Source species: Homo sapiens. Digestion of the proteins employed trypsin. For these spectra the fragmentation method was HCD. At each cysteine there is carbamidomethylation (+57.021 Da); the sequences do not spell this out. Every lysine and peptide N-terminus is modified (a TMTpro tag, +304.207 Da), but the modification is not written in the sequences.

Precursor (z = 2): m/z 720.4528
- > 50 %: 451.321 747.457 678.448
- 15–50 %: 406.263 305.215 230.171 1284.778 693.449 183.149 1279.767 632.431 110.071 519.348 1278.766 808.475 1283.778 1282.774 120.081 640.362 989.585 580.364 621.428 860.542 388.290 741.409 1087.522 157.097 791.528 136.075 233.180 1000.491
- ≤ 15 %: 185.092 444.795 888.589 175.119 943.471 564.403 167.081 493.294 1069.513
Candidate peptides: {"TILDIEK": "65%", "TLIDLEK": "35%"}
Neutral mass: 1438.891 Da
Peak annotations for the first candidate: 305.215 = cleaved tag | 406.263 = b1 | 451.321 = y1 | 519.348 = b2 | 580.364 = y2 | 632.431 = b3 | 693.449 = y3 | 747.457 = b4 | 808.475 = y4 | 860.542 = b5 | 989.585 = b6